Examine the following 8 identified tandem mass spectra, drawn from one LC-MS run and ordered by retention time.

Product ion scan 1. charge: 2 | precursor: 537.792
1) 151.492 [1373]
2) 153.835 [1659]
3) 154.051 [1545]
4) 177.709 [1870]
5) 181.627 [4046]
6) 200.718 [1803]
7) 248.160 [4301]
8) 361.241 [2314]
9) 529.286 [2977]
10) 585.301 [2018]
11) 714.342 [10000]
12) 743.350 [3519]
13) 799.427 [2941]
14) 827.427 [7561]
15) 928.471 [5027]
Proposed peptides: {"RGLEEELTK": "85%"}
Intensity explained: 70%
Peak labels:
1) 151.492 [1373] "?"
2) 153.835 [1659] "?"
3) 154.051 [1545] "?"
4) 177.709 [1870] "?"
5) 181.627 [4046] "?"
6) 200.718 [1803] "?"
7) 248.160 [4301] "y2+"
8) 361.241 [2314] "y3+"
9) 529.286 [2977] "precursor-NH3++"
10) 585.301 [2018] "b5+"
11) 714.342 [10000] "b6+"
12) 743.350 [3519] "?"
13) 799.427 [2941] "a7+"
14) 827.427 [7561] "b7+"
15) 928.471 [5027] "b8+"

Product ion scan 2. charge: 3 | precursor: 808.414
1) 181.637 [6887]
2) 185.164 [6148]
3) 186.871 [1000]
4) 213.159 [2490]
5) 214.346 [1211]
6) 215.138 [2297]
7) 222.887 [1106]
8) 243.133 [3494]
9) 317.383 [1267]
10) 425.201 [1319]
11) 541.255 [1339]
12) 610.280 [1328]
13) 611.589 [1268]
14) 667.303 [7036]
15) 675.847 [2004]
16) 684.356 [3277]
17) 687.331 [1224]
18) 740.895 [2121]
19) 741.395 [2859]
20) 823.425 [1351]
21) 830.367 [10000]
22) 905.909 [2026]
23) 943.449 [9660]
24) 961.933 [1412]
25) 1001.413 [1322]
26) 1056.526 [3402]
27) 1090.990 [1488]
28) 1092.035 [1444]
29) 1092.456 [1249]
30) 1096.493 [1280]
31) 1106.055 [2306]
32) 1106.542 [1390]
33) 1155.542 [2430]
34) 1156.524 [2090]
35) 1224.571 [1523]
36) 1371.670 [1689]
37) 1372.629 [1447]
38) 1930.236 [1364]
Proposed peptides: {"VIEDAKKDPELEILYGGQYDK": "90%"}
Intensity explained: 61%
Peak labels:
1) 181.637 [6887] "?"
2) 185.164 [6148] "a2+"
3) 186.871 [1000] "?"
4) 213.159 [2490] "b2+"
5) 214.346 [1211] "?"
6) 215.138 [2297] "int IE-CO"
7) 222.887 [1106] "?"
8) 243.133 [3494] "int IE"
9) 317.383 [1267] "?"
10) 425.201 [1319] "y3+"
11) 541.255 [1339] "?"
12) 610.280 [1328] "y5+"
13) 611.589 [1268] "?"
14) 667.303 [7036] "y6+"
15) 675.847 [2004] "b12-NH3++"
16) 684.356 [3277] "b12++"
17) 687.331 [1224] "?"
18) 740.895 [2121] "b13++"
19) 741.395 [2859] "b13++ 13C"
20) 823.425 [1351] "?"
21) 830.367 [10000] "y7+"
22) 905.909 [2026] "?"
23) 943.449 [9660] "y8+"
24) 961.933 [1412] "?"
25) 1001.413 [1322] "?"
26) 1056.526 [3402] "y9+"
27) 1090.990 [1488] "?"
28) 1092.035 [1444] "?"
29) 1092.456 [1249] "?"
30) 1096.493 [1280] "?"
31) 1106.055 [2306] "y19++"
32) 1106.542 [1390] "?"
33) 1155.542 [2430] "?"
34) 1156.524 [2090] "?"
35) 1224.571 [1523] "?"
36) 1371.670 [1689] "?"
37) 1372.629 [1447] "?"
38) 1930.236 [1364] "?"

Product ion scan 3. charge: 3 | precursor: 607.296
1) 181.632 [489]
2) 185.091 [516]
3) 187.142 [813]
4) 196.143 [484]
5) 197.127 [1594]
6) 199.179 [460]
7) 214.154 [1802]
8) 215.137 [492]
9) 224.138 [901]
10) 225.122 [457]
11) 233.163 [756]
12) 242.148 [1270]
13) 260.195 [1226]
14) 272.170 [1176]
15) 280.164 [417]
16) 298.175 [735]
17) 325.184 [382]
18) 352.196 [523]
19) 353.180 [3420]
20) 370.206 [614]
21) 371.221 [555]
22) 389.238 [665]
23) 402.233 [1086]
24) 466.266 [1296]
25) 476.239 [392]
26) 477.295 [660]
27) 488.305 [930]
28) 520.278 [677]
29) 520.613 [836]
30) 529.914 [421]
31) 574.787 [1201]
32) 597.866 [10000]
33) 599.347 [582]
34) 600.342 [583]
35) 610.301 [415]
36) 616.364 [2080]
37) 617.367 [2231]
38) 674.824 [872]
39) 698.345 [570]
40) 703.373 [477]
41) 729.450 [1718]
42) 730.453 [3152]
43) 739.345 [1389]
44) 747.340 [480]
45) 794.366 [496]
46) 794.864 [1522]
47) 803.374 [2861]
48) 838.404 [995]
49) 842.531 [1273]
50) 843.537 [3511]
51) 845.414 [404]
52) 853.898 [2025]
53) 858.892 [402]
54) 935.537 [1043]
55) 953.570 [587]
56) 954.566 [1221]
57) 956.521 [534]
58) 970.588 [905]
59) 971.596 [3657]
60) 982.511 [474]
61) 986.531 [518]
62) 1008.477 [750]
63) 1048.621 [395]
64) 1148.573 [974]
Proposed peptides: {"LTQEEIDRMVEEAEK": "90%"}
Intensity explained: 17%
Peak labels:
1) 181.632 [489] "?"
2) 185.091 [516] "?"
3) 187.142 [813] "a2+"
4) 196.143 [484] "?"
5) 197.127 [1594] "b2-H2O+"
6) 199.179 [460] "?"
7) 214.154 [1802] "?"
8) 215.137 [492] "b2+"
9) 224.138 [901] "?"
10) 225.122 [457] "?"
11) 233.163 [756] "?"
12) 242.148 [1270] "?"
13) 260.195 [1226] "?"
14) 272.170 [1176] "?"
15) 280.164 [417] "?"
16) 298.175 [735] "?"
17) 325.184 [382] "b3-H2O+"
18) 352.196 [523] "?"
19) 353.180 [3420] "?"
20) 370.206 [614] "?"
21) 371.221 [555] "?"
22) 389.238 [665] "?"
23) 402.233 [1086] "?"
24) 466.266 [1296] "?"
25) 476.239 [392] "y4+"
26) 477.295 [660] "?"
27) 488.305 [930] "?"
28) 520.278 [677] "?"
29) 520.613 [836] "?"
30) 529.914 [421] "?"
31) 574.787 [1201] "?"
32) 597.866 [10000] "?"
33) 599.347 [582] "?"
34) 600.342 [583] "?"
35) 610.301 [415] "y10++"
36) 616.364 [2080] "?"
37) 617.367 [2231] "?"
38) 674.824 [872] "y11++"
39) 698.345 [570] "?"
40) 703.373 [477] "?"
41) 729.450 [1718] "?"
42) 730.453 [3152] "?"
43) 739.345 [1389] "y12++"
44) 747.340 [480] "?"
45) 794.366 [496] "y13-H2O++"
46) 794.864 [1522] "y13-NH3++"
47) 803.374 [2861] "y13++"
48) 838.404 [995] "?"
49) 842.531 [1273] "?"
50) 843.537 [3511] "?"
51) 845.414 [404] "?"
52) 853.898 [2025] "y14++"
53) 858.892 [402] "?"
54) 935.537 [1043] "?"
55) 953.570 [587] "?"
56) 954.566 [1221] "?"
57) 956.521 [534] "?"
58) 970.588 [905] "?"
59) 971.596 [3657] "?"
60) 982.511 [474] "?"
61) 986.531 [518] "?"
62) 1008.477 [750] "?"
63) 1048.621 [395] "?"
64) 1148.573 [974] "?"

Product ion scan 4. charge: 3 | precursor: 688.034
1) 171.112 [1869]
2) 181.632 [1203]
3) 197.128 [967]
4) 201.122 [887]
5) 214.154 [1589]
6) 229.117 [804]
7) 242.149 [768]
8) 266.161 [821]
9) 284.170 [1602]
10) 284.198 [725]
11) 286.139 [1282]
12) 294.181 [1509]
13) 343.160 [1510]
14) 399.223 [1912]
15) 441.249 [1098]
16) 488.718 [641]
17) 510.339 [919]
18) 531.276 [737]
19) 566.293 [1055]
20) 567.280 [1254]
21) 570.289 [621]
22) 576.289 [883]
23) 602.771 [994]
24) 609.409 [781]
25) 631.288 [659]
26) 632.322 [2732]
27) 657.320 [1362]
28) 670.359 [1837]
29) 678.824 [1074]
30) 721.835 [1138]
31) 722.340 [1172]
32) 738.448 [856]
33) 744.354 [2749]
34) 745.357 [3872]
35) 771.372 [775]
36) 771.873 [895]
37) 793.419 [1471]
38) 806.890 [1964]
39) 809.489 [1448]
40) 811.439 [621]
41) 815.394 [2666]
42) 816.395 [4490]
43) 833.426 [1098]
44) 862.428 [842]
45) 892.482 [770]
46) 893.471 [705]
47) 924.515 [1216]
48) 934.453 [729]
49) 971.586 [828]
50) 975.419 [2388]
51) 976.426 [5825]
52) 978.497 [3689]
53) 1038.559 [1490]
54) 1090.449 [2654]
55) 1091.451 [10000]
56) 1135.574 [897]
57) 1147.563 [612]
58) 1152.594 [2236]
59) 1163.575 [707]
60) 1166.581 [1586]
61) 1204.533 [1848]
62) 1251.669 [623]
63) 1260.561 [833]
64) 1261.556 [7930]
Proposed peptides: {"QLLNDLNVNNDAEVLIHK": "99%"}
Intensity explained: 20%
Peak labels:
1) 171.112 [1869] "?"
2) 181.632 [1203] "?"
3) 197.128 [967] "?"
4) 201.122 [887] "?"
5) 214.154 [1589] "a2+"
6) 229.117 [804] "?"
7) 242.149 [768] "b2+"
8) 266.161 [821] "y2-H2O+"
9) 284.170 [1602] "y2+"
10) 284.198 [725] "?"
11) 286.139 [1282] "?"
12) 294.181 [1509] "?"
13) 343.160 [1510] "?"
14) 399.223 [1912] "?"
15) 441.249 [1098] "?"
16) 488.718 [641] "?"
17) 510.339 [919] "y4+"
18) 531.276 [737] "?"
19) 566.293 [1055] "b5-H2O+"
20) 567.280 [1254] "b5-NH3+"
21) 570.289 [621] "?"
22) 576.289 [883] "?"
23) 602.771 [994] "?"
24) 609.409 [781] "y5+"
25) 631.288 [659] "?"
26) 632.322 [2732] "?"
27) 657.320 [1362] "?"
28) 670.359 [1837] "?"
29) 678.824 [1074] "?"
30) 721.835 [1138] "?"
31) 722.340 [1172] "?"
32) 738.448 [856] "y6+"
33) 744.354 [2749] "?"
34) 745.357 [3872] "?"
35) 771.372 [775] "?"
36) 771.873 [895] "?"
37) 793.419 [1471] "b7-H2O+"
38) 806.890 [1964] "?"
39) 809.489 [1448] "y7+"
40) 811.439 [621] "b7+"
41) 815.394 [2666] "?"
42) 816.395 [4490] "?"
43) 833.426 [1098] "?"
44) 862.428 [842] "?"
45) 892.482 [770] "b8-H2O+"
46) 893.471 [705] "b8-NH3+"
47) 924.515 [1216] "y8+"
48) 934.453 [729] "?"
49) 971.586 [828] "?"
50) 975.419 [2388] "?"
51) 976.426 [5825] "?"
52) 978.497 [3689] "?"
53) 1038.559 [1490] "y9+"
54) 1090.449 [2654] "?"
55) 1091.451 [10000] "?"
56) 1135.574 [897] "y10-NH3+"
57) 1147.563 [612] "?"
58) 1152.594 [2236] "y10+"
59) 1163.575 [707] "?"
60) 1166.581 [1586] "?"
61) 1204.533 [1848] "?"
62) 1251.669 [623] "y11+"
63) 1260.561 [833] "?"
64) 1261.556 [7930] "?"

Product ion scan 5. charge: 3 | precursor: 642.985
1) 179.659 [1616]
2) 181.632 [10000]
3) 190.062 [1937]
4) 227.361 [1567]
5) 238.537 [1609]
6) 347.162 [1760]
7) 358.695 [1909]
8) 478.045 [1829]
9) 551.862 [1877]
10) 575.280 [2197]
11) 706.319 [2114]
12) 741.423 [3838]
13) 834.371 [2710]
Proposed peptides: {"AHPDVLTVM(+15.99)LQMLDDGR": "90%"}
Intensity explained: 31%
Peak labels:
1) 179.659 [1616] "?"
2) 181.632 [10000] "?"
3) 190.062 [1937] "?"
4) 227.361 [1567] "?"
5) 238.537 [1609] "?"
6) 347.162 [1760] "y3+"
7) 358.695 [1909] "b7-H2O++"
8) 478.045 [1829] "?"
9) 551.862 [1877] "?"
10) 575.280 [2197] "y5+"
11) 706.319 [2114] "y6+"
12) 741.423 [3838] "?"
13) 834.371 [2710] "y7+"

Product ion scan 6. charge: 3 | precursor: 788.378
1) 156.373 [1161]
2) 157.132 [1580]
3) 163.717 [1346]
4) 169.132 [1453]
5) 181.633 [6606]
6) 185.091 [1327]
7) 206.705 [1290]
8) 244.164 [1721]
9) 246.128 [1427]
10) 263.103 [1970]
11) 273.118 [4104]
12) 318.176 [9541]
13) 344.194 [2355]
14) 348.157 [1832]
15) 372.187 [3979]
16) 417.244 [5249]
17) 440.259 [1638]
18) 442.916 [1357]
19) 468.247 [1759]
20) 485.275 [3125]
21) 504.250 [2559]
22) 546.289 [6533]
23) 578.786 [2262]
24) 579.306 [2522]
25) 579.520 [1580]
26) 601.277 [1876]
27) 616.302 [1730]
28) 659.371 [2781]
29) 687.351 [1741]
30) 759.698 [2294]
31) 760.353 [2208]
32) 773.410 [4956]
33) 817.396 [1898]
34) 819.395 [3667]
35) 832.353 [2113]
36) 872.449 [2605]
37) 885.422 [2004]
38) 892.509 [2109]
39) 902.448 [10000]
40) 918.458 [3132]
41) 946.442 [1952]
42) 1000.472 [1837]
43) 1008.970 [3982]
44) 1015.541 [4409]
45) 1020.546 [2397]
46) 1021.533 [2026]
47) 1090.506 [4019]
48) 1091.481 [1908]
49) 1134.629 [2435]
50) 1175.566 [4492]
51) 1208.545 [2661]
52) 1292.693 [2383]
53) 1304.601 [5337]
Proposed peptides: {"GTNVLMADGSIEC(+57.02)IENIEVGNK": "99%"}
Intensity explained: 49%
Peak labels:
1) 156.373 [1161] "?"
2) 157.132 [1580] "?"
3) 163.717 [1346] "?"
4) 169.132 [1453] "?"
5) 181.633 [6606] "?"
6) 185.091 [1327] "?"
7) 206.705 [1290] "?"
8) 244.164 [1721] "?"
9) 246.128 [1427] "?"
10) 263.103 [1970] "?"
11) 273.118 [4104] "b3+"
12) 318.176 [9541] "y3+"
13) 344.194 [2355] "a4+"
14) 348.157 [1832] "?"
15) 372.187 [3979] "b4+"
16) 417.244 [5249] "y4+"
17) 440.259 [1638] "?"
18) 442.916 [1357] "?"
19) 468.247 [1759] "b5-NH3+"
20) 485.275 [3125] "b5+"
21) 504.250 [2559] "?"
22) 546.289 [6533] "y5+"
23) 578.786 [2262] "?"
24) 579.306 [2522] "?"
25) 579.520 [1580] "?"
26) 601.277 [1876] "?"
27) 616.302 [1730] "b6+"
28) 659.371 [2781] "y6+"
29) 687.351 [1741] "b7+"
30) 759.698 [2294] "?"
31) 760.353 [2208] "?"
32) 773.410 [4956] "y7+"
33) 817.396 [1898] "?"
34) 819.395 [3667] "?"
35) 832.353 [2113] "?"
36) 872.449 [2605] "?"
37) 885.422 [2004] "y8-NH3+"
38) 892.509 [2109] "?"
39) 902.448 [10000] "y8+"
40) 918.458 [3132] "?"
41) 946.442 [1952] "b10+"
42) 1000.472 [1837] "?"
43) 1008.970 [3982] "?"
44) 1015.541 [4409] "y9+"
45) 1020.546 [2397] "?"
46) 1021.533 [2026] "?"
47) 1090.506 [4019] "?"
48) 1091.481 [1908] "?"
49) 1134.629 [2435] "?"
50) 1175.566 [4492] "y10+"
51) 1208.545 [2661] "?"
52) 1292.693 [2383] "?"
53) 1304.601 [5337] "y11+"

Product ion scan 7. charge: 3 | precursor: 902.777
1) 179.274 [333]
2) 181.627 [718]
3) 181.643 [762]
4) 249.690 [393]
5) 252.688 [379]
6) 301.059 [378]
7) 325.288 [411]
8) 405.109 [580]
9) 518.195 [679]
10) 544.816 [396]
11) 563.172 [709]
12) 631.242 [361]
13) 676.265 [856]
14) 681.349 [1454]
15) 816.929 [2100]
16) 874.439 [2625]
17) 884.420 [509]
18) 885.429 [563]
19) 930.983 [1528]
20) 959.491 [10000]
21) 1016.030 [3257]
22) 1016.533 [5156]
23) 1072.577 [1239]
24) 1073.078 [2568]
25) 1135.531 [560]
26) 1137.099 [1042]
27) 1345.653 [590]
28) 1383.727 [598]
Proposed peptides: {"SADC(+57.02)ELLGIDATVPSGRPETYIWR": "90%"}
Intensity explained: 81%
Peak labels:
1) 179.274 [333] "?"
2) 181.627 [718] "?"
3) 181.643 [762] "?"
4) 249.690 [393] "?"
5) 252.688 [379] "?"
6) 301.059 [378] "?"
7) 325.288 [411] "?"
8) 405.109 [580] "int DC(+57.02)E"
9) 518.195 [679] "?"
10) 544.816 [396] "?"
11) 563.172 [709] "b5+"
12) 631.242 [361] "?"
13) 676.265 [856] "b6+"
14) 681.349 [1454] "y11++"
15) 816.929 [2100] "y14++"
16) 874.439 [2625] "y15++"
17) 884.420 [509] "?"
18) 885.429 [563] "?"
19) 930.983 [1528] "y16++"
20) 959.491 [10000] "y17++"
21) 1016.030 [3257] "y18++"
22) 1016.533 [5156] "y18++ 13C"
23) 1072.577 [1239] "y19++"
24) 1073.078 [2568] "y19++ 13C"
25) 1135.531 [560] "?"
26) 1137.099 [1042] "y20++"
27) 1345.653 [590] "?"
28) 1383.727 [598] "?"

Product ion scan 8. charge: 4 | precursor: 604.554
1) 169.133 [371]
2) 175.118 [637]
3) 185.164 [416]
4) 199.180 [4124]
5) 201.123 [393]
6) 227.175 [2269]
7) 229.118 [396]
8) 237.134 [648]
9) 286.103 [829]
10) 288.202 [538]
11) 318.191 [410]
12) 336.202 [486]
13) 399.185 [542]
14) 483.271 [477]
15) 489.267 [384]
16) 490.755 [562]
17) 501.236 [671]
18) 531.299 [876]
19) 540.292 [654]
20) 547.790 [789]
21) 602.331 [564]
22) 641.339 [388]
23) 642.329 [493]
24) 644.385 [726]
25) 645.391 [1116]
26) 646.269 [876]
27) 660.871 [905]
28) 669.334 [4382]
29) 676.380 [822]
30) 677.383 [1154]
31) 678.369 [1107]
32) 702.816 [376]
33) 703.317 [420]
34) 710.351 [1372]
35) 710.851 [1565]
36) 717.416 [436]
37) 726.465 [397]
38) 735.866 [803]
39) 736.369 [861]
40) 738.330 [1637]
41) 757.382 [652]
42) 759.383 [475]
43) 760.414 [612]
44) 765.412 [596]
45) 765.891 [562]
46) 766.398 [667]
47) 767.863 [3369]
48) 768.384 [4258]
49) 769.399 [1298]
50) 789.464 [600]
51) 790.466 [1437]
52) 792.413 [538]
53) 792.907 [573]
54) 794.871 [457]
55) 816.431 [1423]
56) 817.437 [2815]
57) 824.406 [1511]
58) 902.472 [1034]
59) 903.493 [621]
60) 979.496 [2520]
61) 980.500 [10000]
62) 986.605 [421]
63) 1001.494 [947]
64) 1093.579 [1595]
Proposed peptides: {"HVVFGEVLDGM(+15.99)DVVHYIENVK": "99%"}
Intensity explained: 25%
Peak labels:
1) 169.133 [371] "?"
2) 175.118 [637] "?"
3) 185.164 [416] "?"
4) 199.180 [4124] "?"
5) 201.123 [393] "?"
6) 227.175 [2269] "?"
7) 229.118 [396] "?"
8) 237.134 [648] "b2+"
9) 286.103 [829] "?"
10) 288.202 [538] "?"
11) 318.191 [410] "b3-H2O+"
12) 336.202 [486] "b3+"
13) 399.185 [542] "?"
14) 483.271 [477] "b4+"
15) 489.267 [384] "y4+"
16) 490.755 [562] "?"
17) 501.236 [671] "?"
18) 531.299 [876] "?"
19) 540.292 [654] "b5+"
20) 547.790 [789] "?"
21) 602.331 [564] "?"
22) 641.339 [388] "a6+"
23) 642.329 [493] "?"
24) 644.385 [726] "?"
25) 645.391 [1116] "?"
26) 646.269 [876] "?"
27) 660.871 [905] "?"
28) 669.334 [4382] "b6+"
29) 676.380 [822] "?"
30) 677.383 [1154] "?"
31) 678.369 [1107] "?"
32) 702.816 [376] "?"
33) 703.317 [420] "?"
34) 710.351 [1372] "y12++"
35) 710.851 [1565] "y12++ 13C"
36) 717.416 [436] "?"
37) 726.465 [397] "?"
38) 735.866 [803] "y13-CH4SO++"
39) 736.369 [861] "y13-CH4SO++ 13C"
40) 738.330 [1637] "?"
41) 757.382 [652] "?"
42) 759.383 [475] "?"
43) 760.414 [612] "?"
44) 765.412 [596] "y6+"
45) 765.891 [562] "?"
46) 766.398 [667] "?"
47) 767.863 [3369] "y13++"
48) 768.384 [4258] "?"
49) 769.399 [1298] "?"
50) 789.464 [600] "?"
51) 790.466 [1437] "?"
52) 792.413 [538] "?"
53) 792.907 [573] "?"
54) 794.871 [457] "?"
55) 816.431 [1423] "?"
56) 817.437 [2815] "?"
57) 824.406 [1511] "y14++"
58) 902.472 [1034] "y7+"
59) 903.493 [621] "?"
60) 979.496 [2520] "?"
61) 980.500 [10000] "?"
62) 986.605 [421] "?"
63) 1001.494 [947] "?"
64) 1093.579 [1595] "?"

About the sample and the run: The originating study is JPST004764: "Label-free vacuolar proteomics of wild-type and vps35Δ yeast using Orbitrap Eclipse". Origin (species): Saccharomyces cerevisiae. For digestion, trypsin was used. Instrument: Orbitrap Eclipse, HCD.